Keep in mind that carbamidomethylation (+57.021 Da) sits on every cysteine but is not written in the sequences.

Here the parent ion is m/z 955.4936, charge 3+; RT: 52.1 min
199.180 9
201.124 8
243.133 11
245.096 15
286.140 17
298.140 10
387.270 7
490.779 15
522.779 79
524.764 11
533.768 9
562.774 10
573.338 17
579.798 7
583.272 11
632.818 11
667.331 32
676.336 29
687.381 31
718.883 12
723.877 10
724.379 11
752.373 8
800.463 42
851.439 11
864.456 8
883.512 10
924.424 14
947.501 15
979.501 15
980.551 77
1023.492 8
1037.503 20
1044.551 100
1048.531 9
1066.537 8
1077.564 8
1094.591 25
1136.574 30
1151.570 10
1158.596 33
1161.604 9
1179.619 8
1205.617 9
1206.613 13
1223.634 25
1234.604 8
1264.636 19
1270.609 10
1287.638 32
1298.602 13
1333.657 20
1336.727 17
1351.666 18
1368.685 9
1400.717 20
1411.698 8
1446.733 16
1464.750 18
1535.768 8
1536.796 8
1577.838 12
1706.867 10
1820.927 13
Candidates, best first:
1) LGDPAEFGHLVQSIIENPM[Oxidation]LNGEVIR (0.99)
Modifications: oxidation on M19 | Intensity explained: 79% | Bond coverage: 16 of 25 | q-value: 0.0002 | Precursor neutral mass: 2863.459 Da
Fragment matches: {"internal SI": 201.124, "internal IE": 243.133, "internal PM[Oxidation]": 245.096, "b3": 286.140, "internal PAE": 298.140, "y3": 387.270, "y9-CH4SO++": 490.779, "y9++": 522.779, "y5": 573.338, "y10++": 579.798, "b6": 583.272, "b12++": 632.818, "b13-H2O++": 667.331, "b13++": 676.336, "y6": 687.381, "b14-H2O++": 723.877, "b14-H2O++ isotope": 724.379, "y7": 800.463, "b9": 924.424, "y8": 947.501, "y9-CH4SO": 980.551, "b10": 1037.503, "y9": 1044.551, "y10-CH4SO": 1094.591, "b11": 1136.574, "y10": 1158.596, "y11-CH4SO": 1223.634, "b12": 1264.636, "y11-NH3": 1270.609, "y11": 1287.638, "b13-H2O": 1333.657, "y12-CH4SO": 1336.727, "b13": 1351.666, "y12": 1400.717, "b14-H2O": 1446.733, "b14": 1464.750, "b15": 1577.838, "b16": 1706.867, "b17": 1820.927}

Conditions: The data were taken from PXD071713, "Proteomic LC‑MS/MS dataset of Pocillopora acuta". Source species: Pocillopora acuta. Recorded for this sample: material: whole larvae (pool of 10); time: planula larva. The proteins had been digested by trypsin. For these measurements the instrument was Q Exactive HF and fragmentation was done by HCD.